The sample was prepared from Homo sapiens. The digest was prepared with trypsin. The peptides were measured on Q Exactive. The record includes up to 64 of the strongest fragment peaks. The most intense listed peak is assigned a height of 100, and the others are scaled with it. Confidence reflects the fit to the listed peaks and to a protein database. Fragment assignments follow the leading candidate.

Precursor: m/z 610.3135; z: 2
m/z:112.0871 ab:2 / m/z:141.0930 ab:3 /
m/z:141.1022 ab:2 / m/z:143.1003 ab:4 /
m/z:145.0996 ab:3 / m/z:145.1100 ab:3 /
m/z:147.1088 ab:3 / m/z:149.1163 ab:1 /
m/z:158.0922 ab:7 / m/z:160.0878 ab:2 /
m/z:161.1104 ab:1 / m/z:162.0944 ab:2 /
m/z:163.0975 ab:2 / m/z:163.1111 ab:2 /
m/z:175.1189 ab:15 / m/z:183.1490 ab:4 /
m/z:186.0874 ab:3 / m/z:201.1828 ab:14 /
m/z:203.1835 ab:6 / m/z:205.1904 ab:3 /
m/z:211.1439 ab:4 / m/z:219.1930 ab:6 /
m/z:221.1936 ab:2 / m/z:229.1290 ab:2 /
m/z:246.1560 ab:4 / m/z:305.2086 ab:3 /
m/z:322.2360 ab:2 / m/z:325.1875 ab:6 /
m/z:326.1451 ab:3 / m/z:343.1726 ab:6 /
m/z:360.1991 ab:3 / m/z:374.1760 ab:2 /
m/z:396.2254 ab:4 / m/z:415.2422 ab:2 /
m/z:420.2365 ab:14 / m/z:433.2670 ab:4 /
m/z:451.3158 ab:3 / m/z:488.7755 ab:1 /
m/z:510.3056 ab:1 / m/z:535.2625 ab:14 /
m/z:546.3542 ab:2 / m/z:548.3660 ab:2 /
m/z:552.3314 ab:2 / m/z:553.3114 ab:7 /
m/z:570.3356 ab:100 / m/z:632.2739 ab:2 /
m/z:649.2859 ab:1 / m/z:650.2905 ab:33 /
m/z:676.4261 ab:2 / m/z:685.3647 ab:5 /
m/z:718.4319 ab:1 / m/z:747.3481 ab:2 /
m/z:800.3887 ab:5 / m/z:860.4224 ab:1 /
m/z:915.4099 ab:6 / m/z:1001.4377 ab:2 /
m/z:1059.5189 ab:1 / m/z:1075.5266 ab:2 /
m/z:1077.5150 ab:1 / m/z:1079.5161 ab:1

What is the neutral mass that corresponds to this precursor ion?
1218.612 Da. Working: subtract the proton mass 1.00728 from the m/z, then multiply by 2.

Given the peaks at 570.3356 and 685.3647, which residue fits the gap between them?
A gap of 115.0291 fits aspartate (D), residue mass 115.0269.

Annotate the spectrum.
y1 = 175.12, y2 = 246.16, y3 = 360.20, y5 = 570.34, y6 = 685.36, y7 = 800.39, b1 = 420.24, b2 = 535.26, b3 = 650.29, b4 = 747.35, b5 = 860.42, y1-NH3 = 158.09, y2-NH3 = 229.13, y3-NH3 = 343.17, y5-NH3 = 553.31, b3-H2O = 632.27, PL-CO internal = 183.15, NA internal = 186.09, PL internal = 211.14, PLN internal = 325.19, PLNA internal = 396.23, R-NH3 immonium = 112.09

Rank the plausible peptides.
(+304.21)-DDDPLNAR (0.99)